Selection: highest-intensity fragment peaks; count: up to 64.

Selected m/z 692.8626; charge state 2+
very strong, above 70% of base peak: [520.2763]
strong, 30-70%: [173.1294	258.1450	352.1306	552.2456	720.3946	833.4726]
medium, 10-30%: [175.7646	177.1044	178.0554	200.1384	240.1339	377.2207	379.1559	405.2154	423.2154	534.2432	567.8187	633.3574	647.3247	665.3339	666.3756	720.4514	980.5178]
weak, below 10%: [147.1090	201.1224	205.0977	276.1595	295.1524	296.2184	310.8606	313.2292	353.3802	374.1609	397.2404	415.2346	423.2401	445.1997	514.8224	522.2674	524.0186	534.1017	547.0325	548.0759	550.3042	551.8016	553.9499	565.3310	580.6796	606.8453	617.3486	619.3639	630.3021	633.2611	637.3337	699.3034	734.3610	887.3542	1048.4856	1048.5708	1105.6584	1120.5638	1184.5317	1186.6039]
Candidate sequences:
1. SLGFM(ox)ISLPFEK [0.99]
PTMs: oxidation on M5
Formula: C65H101N13O18S
Calculated mass: 1383.7108 Da
Bond coverage: 9 of 11
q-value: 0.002
Taxon: Plasmodium falciparum
Fragment assignments: 173.1294 is a2, 201.1224 is b2, 205.0977 is int(GF), 240.1339 is b3-18, 258.1450 is b3, 276.1595 is y2, 352.1306 is int(GFM(ox)), 377.2207 is a4, 405.2154 is b4, 423.2154 is y3, 520.2763 is y4, 534.2432 is b5-18, 552.2456 is b5, 633.3574 is y5, 637.3337 is a6, 647.3247 is b6-18, 665.3339 is b6, 720.3946 is y6, 734.3610 is b7-18, 833.4726 is y7, 980.5178 is y8

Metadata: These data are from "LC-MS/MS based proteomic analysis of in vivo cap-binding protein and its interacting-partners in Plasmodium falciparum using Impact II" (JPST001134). Species of origin: Plasmodium falciparum 3D7. Conditions of this sample: strain: 3D7. Cleavage enzyme: trypsin. Note that the instrument was impact II.